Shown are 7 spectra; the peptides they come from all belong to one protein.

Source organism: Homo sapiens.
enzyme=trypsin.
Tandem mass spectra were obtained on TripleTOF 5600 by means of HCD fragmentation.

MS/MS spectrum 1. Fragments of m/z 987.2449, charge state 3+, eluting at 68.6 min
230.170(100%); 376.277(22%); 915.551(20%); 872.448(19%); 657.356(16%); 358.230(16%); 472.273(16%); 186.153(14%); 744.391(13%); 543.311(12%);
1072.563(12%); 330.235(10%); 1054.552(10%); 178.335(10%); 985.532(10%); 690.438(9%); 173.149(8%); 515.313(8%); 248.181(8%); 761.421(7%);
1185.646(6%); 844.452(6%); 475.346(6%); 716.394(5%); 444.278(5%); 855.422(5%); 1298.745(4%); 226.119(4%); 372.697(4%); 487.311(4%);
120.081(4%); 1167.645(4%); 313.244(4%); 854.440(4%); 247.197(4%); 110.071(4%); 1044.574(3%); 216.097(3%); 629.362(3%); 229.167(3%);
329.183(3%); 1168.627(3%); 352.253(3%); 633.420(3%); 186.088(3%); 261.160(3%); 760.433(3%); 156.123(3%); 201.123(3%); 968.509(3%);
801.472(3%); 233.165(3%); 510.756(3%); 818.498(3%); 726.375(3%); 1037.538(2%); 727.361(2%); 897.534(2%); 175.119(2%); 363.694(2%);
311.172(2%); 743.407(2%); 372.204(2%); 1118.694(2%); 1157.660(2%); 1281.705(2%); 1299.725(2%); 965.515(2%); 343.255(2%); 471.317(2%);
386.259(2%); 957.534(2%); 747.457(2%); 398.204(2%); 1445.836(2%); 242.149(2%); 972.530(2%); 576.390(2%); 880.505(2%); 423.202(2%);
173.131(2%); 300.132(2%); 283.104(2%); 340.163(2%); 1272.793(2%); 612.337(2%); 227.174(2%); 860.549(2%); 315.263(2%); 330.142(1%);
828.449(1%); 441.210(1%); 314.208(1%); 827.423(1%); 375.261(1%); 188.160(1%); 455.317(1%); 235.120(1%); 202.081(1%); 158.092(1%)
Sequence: (tmt)-QNANSQLSILFIEK(tmt)PQGGTVK(tmt) [99%]
Annotation: immonium F 120.08, int(NA-28) 158.09, int(LS-28) 173.13, int(NA) 186.09, int(LS) 201.12, int(NS) 202.08, int(SQ) 216.10, int(PQ) 226.12, tag ion 230.17, int(LF-28) 233.17, int(QL) 242.15, int(LF) 261.16, int(NAN) 300.13, int(SQL-18) 311.17, int(LSI) 314.21, int(SQL) 329.18, int(NSQ) 330.14, a1 330.24, int(PQGG) 340.16, b1 358.23, y1 376.28, int(PQGGT) 441.21, a2 444.28, int(K(tmt)P) 455.32, b2 472.27, y2 475.35, int(EK(tmt)) 487.31, a3 515.31, b3 543.31, y3 576.39, a4 629.36, y4 633.42, b4 657.36, y5 690.44, a5 716.39, b5-18 726.38, b5-17 727.36, b5 744.39, y6-17 801.47, y6 818.50, a6 844.45, b6-18 854.44, b6-17 855.42, b6 872.45, y7-18 897.53, y7 915.55, a7 957.53, b7-17 968.51, b7 985.53, a8 1044.57, b8-18 1054.55, b8 1072.56, a9 1157.66, b9-18 1167.65, b9-17 1168.63, b9 1185.65, b10-17 1281.71, b10 1298.75

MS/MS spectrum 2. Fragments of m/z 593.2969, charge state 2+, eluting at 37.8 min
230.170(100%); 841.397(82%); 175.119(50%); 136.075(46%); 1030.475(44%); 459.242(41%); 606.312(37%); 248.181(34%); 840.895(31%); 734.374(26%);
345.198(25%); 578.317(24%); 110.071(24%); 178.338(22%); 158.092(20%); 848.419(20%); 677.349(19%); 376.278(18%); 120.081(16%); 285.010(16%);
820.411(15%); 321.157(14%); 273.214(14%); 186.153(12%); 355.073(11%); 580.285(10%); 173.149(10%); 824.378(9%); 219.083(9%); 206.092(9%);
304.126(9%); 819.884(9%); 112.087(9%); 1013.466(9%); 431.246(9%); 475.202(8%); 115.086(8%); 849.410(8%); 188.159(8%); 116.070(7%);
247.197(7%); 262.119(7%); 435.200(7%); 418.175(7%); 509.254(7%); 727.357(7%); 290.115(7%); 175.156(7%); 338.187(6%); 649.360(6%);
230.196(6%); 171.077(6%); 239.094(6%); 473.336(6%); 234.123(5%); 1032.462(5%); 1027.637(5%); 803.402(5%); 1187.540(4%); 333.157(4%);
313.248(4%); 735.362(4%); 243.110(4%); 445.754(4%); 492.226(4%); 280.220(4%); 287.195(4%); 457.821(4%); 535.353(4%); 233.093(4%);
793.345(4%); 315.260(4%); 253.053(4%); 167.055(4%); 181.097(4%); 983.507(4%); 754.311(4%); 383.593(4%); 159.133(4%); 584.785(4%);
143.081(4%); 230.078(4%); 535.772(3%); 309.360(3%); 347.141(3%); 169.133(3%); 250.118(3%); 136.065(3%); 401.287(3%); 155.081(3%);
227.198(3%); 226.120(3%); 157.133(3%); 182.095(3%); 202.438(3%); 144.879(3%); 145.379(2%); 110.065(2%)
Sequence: (tmt)-DNFAGNYR [99%]
Annotation: immonium R-17 112.09, immonium F 120.08, immonium Y 136.08, y1-17 158.09, y1 175.12, tag ion 230.17, int(NF-28) 234.12, int(AGN) 243.11, int(NF) 262.12, y2-17 321.16, int(NFA) 333.16, y2 338.19, b1 345.20, a2 431.25, y3-17 435.20, b2 459.24, y4-17 492.23, y4 509.25, a3 578.32, y5 580.29, parent-17^2 584.79, b3 606.31, b4 677.35, y6 727.36, b5 734.37, y7-17 824.38, y7 841.40, b6 848.42

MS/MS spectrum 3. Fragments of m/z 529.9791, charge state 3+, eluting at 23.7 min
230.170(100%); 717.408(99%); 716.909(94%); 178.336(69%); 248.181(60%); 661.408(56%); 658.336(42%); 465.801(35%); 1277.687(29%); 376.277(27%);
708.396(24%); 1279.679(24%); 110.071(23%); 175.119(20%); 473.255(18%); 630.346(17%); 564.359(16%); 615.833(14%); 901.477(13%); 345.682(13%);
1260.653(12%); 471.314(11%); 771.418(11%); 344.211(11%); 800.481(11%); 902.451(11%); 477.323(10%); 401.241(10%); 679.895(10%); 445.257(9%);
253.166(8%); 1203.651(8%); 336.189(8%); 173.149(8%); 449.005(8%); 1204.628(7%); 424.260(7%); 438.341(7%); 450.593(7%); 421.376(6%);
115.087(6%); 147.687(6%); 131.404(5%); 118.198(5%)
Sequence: (tmt)-NGQEIRPSTK(tmt) [99%]
Annotation: tag ion 230.17, b1 344.21, y1 376.28, b2 401.24, y6^2 465.80, y2 477.32, y3 564.36, a4 630.35, b4 658.34, y4 661.41, b5 771.42, y5-17 800.48

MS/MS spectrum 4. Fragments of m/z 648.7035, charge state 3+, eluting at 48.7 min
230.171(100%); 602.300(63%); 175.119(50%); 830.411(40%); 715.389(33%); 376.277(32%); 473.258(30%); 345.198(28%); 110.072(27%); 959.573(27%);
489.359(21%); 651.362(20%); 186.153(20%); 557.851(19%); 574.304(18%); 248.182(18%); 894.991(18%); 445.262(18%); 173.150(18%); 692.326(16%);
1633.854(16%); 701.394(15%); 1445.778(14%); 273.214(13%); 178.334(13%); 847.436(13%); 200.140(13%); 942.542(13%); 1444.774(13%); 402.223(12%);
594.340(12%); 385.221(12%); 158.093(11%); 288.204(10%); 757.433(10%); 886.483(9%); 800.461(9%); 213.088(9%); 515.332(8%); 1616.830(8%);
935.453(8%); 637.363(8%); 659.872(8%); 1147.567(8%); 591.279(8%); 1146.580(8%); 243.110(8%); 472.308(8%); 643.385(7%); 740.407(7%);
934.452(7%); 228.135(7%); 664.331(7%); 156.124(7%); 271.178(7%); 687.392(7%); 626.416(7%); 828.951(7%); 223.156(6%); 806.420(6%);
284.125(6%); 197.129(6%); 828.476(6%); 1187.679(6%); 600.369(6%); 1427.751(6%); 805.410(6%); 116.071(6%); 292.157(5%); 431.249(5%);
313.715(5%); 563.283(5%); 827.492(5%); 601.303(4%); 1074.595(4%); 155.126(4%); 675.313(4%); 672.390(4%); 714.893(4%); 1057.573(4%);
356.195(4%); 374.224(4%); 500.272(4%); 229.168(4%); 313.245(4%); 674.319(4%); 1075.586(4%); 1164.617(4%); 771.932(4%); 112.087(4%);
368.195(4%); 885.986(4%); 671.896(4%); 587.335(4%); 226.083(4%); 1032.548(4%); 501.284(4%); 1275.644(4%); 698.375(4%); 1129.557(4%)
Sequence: (tmt)-DGAEIDK(tmt)NQINIR [99%]
Annotation: immonium R-17 112.09, y1-17 158.09, y1 175.12, tag ion 230.17, y2-17 271.18, y2 288.20, b1 345.20, int(NQI) 356.20, a2 374.22, y3-17 385.22, b2 402.22, a3 445.26, b3 473.26, y4 515.33, y7^2 557.85, a4 574.30, int(DK(tmt)N) 587.34, b7^2 594.34, int(K(tmt)NQ) 600.37, b4 602.30, y5 643.39, b8^2 651.36, a5 687.39, b5 715.39, y6-17 740.41, y6 757.43, b10^2 771.93, y12^2 800.46, b11^2 828.95, b6 830.41, b7 1187.68

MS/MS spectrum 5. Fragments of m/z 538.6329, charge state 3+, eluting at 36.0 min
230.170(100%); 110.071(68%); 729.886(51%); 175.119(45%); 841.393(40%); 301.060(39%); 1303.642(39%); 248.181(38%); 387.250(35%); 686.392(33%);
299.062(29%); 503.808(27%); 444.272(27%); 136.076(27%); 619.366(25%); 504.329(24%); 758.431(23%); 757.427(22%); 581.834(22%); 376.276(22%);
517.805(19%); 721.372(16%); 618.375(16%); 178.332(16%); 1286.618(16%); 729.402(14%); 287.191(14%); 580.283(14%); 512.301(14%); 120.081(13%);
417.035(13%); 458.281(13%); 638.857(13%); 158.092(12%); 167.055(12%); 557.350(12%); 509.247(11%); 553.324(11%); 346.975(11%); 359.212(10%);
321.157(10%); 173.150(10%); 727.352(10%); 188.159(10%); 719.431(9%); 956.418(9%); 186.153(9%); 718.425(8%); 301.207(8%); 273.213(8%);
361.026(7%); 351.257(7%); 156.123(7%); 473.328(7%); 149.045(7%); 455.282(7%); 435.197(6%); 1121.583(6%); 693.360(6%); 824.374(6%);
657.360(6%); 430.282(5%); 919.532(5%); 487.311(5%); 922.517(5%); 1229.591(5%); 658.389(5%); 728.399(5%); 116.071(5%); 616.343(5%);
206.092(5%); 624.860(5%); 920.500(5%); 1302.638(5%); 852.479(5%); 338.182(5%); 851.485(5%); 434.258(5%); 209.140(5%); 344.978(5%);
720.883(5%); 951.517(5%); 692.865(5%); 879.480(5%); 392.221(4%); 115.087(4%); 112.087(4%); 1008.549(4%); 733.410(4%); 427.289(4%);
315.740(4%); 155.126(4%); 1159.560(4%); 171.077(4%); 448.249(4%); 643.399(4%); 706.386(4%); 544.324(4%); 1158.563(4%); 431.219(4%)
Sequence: (tmt)-AK(tmt)DNFAGNYR [99%]
Annotation: immonium R-17 112.09, immonium F 120.08, immonium Y 136.08, y1-17 158.09, y1 175.12, tag ion 230.17, a1 273.21, b1 301.21, y2-17 321.16, y2 338.18, b3^2 387.25, y3-17 435.20, b4^2 444.27, y4 509.25, b5^2 517.81, b6-18^2 544.32, b6^2 553.32, y5 580.28, b7^2 581.83, b8^2 638.86, y6 727.35, y7-17 824.37, y7 841.39, y8 956.42
Probably mixed in: (tmt)-EVVEAHVDQK(tmt) (3+, m/z 537.98): y1 376.28, b2 458.28, b3 557.35, y3 619.37, b4 686.39, y4 718.43, b5 757.43

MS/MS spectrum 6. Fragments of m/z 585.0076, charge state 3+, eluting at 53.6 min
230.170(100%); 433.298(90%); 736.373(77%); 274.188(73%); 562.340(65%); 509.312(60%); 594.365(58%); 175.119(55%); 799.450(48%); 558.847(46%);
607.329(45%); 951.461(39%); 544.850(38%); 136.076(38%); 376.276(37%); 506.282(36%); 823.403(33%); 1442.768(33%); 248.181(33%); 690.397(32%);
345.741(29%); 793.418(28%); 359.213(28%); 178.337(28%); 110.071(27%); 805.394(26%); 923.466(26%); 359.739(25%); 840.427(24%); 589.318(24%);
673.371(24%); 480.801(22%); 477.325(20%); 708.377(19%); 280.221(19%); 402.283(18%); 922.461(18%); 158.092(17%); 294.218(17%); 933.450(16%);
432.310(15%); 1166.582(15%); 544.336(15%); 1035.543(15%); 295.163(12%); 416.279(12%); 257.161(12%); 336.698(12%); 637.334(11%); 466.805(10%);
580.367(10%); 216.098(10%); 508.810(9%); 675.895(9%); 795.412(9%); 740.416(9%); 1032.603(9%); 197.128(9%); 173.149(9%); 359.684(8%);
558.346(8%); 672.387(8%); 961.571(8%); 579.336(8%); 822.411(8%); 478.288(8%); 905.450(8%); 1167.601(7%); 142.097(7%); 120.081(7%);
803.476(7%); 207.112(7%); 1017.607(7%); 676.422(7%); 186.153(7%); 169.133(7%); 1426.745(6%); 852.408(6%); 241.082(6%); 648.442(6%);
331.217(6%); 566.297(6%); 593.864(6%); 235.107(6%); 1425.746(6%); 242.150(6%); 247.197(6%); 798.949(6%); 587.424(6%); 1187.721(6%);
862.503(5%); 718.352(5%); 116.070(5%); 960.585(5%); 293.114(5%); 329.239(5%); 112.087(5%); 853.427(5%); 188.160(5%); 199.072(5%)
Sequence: (tmt)-K(tmt)MIEGVAYEVR [99%]
Annotation: immonium R-17 112.09, immonium Y 136.08, y1-17 158.09, y1 175.12, tag ion 230.17, y2-17 257.16, y2 274.19, b1^2 294.22, b2^2 359.74, b3^2 416.28, b4^2 480.80, b5^2 509.31, b6^2 558.85, y4 566.30, parent-17^3 579.34, b1 587.42, b7^2 594.37, y5 637.33, b8^2 675.90, b9^2 740.42, y7 793.42, y8 922.46, b4 960.59, b5 1017.61, y9 1035.54, y10 1166.58, b7 1187.72
Probably mixed in: (tmt)-EFTESQLQEGK(tmt) (3+, m/z 585.32): y1 376.28, y2 433.30, b2 506.28, y3 562.34, b3 607.33, y4 690.40, b4 736.37, b5 823.40, b6 951.46

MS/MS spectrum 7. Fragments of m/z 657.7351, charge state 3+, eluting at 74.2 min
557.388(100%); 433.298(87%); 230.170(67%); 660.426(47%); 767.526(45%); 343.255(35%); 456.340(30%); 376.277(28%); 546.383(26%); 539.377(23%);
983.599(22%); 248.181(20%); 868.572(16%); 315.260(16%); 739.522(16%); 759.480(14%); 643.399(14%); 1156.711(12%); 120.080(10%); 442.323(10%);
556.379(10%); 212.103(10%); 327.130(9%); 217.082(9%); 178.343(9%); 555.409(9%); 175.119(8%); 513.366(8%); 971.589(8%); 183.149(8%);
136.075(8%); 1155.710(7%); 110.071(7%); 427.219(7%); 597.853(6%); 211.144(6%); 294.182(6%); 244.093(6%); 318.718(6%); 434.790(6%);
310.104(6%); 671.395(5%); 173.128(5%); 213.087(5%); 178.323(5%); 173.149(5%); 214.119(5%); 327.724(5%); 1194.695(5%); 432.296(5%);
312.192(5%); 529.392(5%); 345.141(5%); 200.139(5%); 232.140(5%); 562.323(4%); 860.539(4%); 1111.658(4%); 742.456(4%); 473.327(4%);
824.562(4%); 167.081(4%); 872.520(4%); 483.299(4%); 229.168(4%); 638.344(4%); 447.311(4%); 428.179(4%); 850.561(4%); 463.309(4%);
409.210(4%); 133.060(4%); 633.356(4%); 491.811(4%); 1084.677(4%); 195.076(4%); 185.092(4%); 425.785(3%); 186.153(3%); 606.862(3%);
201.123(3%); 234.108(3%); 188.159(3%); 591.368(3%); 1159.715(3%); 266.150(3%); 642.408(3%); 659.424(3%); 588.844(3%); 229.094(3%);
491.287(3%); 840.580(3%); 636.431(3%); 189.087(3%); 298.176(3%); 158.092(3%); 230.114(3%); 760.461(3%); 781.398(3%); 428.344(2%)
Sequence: (tmt)-ILTPLTDQTVNLGK(tmt) [99%]
Annotation: int(TV-28) 173.13, int(PL-28) 183.15, int(TD-28) 189.09, int(TV) 201.12, int(PL) 211.14, int(QT-18) 212.10, int(VN) 214.12, int(TD) 217.08, int(QT) 230.11, tag ion 230.17, int(DQ) 244.09, int(LTP-18) 294.18, int(LTP) 312.19, a1 315.26, int(TDQ-18) 327.13, b1 343.26, int(TDQ) 345.14, y1 376.28, int(PLTD) 427.22, a2 428.34, y2 433.30, b2 456.34, a3 529.39, b3-18 539.38, y3 546.38, b3 557.39, b4-18 636.43, y4-17 643.40, y4 660.43, b5 767.53, a6 840.58, b6-18 850.56, y6 860.54, b6 868.57, b7 983.60, b8 1111.66, b9-18 1194.70

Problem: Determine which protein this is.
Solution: Myosin-binding protein C, slow-type (MYBPC1, Q00872).

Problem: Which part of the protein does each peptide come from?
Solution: QNANSQLSILFIEKPQGGTVK (50-70), AKDNFAGNYR (132-141), DNFAGNYR (134-141), NGQEIRPSTK (288-297), ILTPLTDQTVNLGK (435-448), KMIEGVAYEVR (683-693), DGAEIDKNQINIR (876-888).

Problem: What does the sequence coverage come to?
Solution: 79 of 1141 amino acid residues (7%).